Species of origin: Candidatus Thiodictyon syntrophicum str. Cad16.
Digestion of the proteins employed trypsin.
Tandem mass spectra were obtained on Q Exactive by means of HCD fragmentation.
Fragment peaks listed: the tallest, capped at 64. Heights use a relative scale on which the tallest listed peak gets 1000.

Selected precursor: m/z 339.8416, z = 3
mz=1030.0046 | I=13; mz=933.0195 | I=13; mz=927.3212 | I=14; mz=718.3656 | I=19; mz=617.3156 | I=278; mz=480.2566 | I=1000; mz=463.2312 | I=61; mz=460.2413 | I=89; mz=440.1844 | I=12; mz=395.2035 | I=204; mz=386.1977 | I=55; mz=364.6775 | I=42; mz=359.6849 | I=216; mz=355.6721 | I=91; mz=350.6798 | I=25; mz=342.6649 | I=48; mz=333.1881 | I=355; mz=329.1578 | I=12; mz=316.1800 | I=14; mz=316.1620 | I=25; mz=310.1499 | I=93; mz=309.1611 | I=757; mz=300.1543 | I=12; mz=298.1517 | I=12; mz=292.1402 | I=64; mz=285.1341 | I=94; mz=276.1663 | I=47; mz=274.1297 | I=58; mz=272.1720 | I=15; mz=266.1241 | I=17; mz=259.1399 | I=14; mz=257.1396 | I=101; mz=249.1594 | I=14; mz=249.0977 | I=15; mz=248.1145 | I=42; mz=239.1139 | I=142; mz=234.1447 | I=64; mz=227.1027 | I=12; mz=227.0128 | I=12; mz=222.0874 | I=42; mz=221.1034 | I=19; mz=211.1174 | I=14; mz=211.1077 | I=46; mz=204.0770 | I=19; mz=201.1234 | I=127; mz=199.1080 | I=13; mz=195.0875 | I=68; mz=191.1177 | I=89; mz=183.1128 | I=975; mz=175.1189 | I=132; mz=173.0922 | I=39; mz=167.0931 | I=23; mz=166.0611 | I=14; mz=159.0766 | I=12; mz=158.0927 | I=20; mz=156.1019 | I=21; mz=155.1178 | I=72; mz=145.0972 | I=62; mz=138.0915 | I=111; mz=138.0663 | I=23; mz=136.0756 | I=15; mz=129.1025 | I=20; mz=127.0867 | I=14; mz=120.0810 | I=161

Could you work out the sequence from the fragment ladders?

A neutral mass of 1016.503 Da follows from the precursor at m/z 339.8416 with charge 3+.

Series: y; read from: C-terminus; start: water plus a proton (19.018):
y1 175.1189: +156.1011 = R
y2 276.1663: +101.0474 = T
y3 333.1881: +57.0218 = G
y4 480.2566: +147.0685 = F
y5 617.3156: +137.0590 = H
y6 718.3656: +101.0500 = T
What is left from the last y ion to MH+: 299.14 = tentatively L/I + W, order unknown

Putting the steps together: [299.14 Da]THFGTR. This is not a full sequence.

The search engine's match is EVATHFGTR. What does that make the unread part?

299.14: EVA, 299.148 by calculation
Whole peptide: calculated 1016.504 Da, measured 1016.503.

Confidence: 99%
Assignments:
m/z 480.2566: y4
m/z 309.1611: y5^2
m/z 333.1881: y3
m/z 617.3156: y5
m/z 359.6849: y6^2
m/z 395.2035: y7^2
m/z 120.0810: immonium F
m/z 239.1139: internal TH
m/z 175.1189: y1
m/z 201.1234: a2
m/z 257.1396: internal HF-28
m/z 285.1341: internal HF
m/z 310.1499: internal ATH
m/z 292.1402: internal ATH-18
m/z 145.0972: internal AT-28
m/z 463.2312: y4-17
m/z 386.1977: y7-18^2
m/z 276.1663: y2
m/z 211.1077: b2-18
m/z 173.0922: internal AT
m/z 350.6798: y6-18^2
m/z 316.1620: y3-17
m/z 158.0927: y1-17
m/z 718.3656: y6
m/z 221.1034: internal TH-18
m/z 259.1399: y2-17
m/z 211.1174: internal TH-28
m/z 300.1543: b3
m/z 159.0766: internal GT